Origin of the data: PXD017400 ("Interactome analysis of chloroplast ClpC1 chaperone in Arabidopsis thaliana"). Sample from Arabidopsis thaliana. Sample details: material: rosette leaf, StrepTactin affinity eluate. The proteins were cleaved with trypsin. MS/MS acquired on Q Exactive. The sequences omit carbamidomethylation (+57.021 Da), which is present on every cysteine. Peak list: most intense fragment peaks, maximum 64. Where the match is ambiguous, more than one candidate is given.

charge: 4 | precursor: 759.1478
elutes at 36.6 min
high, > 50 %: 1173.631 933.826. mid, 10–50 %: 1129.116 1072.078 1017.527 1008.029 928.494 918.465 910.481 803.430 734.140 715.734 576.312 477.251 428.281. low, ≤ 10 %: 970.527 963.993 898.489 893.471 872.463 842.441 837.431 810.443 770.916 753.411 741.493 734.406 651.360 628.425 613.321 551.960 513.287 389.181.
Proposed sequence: SFADNATALKTQLDQQKGVVDNLVSNTR (high)
Mods: none; Calculated monoisotopic mass: 3032.5527 Da; Precursor error: +3.1 ppm; Order not shown by the fragments: S1-F2, A3-L9, T11-Q12, L13-Q16, G18-V19, N22-L23, S25-R28
Peak identities:
| m/z | ion |
|---|---|
| 933.826 | y26³⁺ |
| 1173.631 | y11 |
| 1008.029 | y18²⁺ |
| 918.465 | y8 |
| 576.312 | y5 |
| 1072.078 | y19²⁺ |
| 1017.527 | y9 |
| 477.251 | y4 |
| 803.430 | y7 |
| 651.360 | y12²⁺ |
| 770.916 | y14-NH3²⁺ |
| 893.471 | y16²⁺ |